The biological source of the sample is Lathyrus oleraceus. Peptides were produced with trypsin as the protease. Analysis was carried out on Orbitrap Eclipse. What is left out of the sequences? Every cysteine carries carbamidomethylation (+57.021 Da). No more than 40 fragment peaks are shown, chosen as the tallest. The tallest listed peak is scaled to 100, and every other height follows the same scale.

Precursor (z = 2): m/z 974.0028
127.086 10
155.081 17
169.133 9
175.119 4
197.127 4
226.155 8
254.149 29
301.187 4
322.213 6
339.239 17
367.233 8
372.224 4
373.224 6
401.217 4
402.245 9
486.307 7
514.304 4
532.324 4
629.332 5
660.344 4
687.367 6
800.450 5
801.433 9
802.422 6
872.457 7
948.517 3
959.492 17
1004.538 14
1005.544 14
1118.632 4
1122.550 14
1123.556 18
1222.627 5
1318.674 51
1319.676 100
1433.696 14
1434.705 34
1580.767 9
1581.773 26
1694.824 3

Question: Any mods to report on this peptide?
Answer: The answer is no.

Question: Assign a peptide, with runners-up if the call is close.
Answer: GPVIFDPVYSAGQVDQVR
ID confidence: 0.99

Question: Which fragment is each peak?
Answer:
175.12	y1
402.25	y3
872.46	y8
959.49	y9
1122.55	y10
1318.67	y12
1433.70	y13
1580.77	y14
155.08	b2
254.15	b3
367.23	b4
514.30	b5
629.33	b6
127.09	a2
226.16	a3
339.24	a4
486.31	a5
169.13	PV-CO internal
197.13	PV internal
1123.56	y10 isotope

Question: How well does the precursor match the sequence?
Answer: Taking 974.0022 as the calculated m/z, the error equals +0.7 ppm.